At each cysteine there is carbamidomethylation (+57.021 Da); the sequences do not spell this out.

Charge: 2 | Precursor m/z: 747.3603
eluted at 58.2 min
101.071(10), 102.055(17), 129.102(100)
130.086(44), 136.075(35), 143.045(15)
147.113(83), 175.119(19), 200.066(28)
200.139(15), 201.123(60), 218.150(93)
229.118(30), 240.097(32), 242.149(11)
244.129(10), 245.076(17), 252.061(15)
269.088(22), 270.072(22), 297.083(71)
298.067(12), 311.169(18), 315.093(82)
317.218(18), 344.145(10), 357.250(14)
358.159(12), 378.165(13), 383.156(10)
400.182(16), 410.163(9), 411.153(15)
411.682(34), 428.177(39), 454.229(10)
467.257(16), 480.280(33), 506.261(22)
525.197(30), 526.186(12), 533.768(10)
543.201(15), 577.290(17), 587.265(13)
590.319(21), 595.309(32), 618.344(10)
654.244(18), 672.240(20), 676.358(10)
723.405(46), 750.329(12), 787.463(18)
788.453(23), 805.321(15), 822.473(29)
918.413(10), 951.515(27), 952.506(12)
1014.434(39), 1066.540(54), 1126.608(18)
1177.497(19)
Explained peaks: 147.11 y1, 218.15 y2, 317.22 y3, 480.28 y4, 595.31 y5, 723.41 y6, 822.47 y7, 951.52 y8, 1066.54 y9, 533.77 y9^2, 590.32 y10^2, 143.05 b1, 200.07 b2, 315.09 b3, 428.18 b4, 543.20 b5, 672.24 b6, 1014.43 b9, 1177.50 b10, 129.10 y1-H2O, 130.09 y1-NH3, 200.14 y2-H2O, 201.12 y2-NH3, 467.26 y8-H2O^2, 297.08 b3-H2O, 298.07 b3-NH3, 410.16 b4-H2O, 411.15 b4-NH3, 525.20 b5-H2O, 400.18 a4, 229.12 int DL, 244.13 int KD, 245.08 int DE, 344.15 int DLD, 358.16 int LDE, 378.17 int DYV, 506.26 int VKDY, 102.06 immonium E, 136.08 immonium Y
Possible sequences:
1. [+27.9949]-NGDLDEVKDYVAK [80%]
2. anything else [20%]
Observed mass: 1492.706 Da

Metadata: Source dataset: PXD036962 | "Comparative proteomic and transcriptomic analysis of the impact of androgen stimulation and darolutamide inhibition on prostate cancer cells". The sample was taken from Homo sapiens. Digestion: trypsin. How were the spectra acquired? On Q Exactive Plus, using HCD.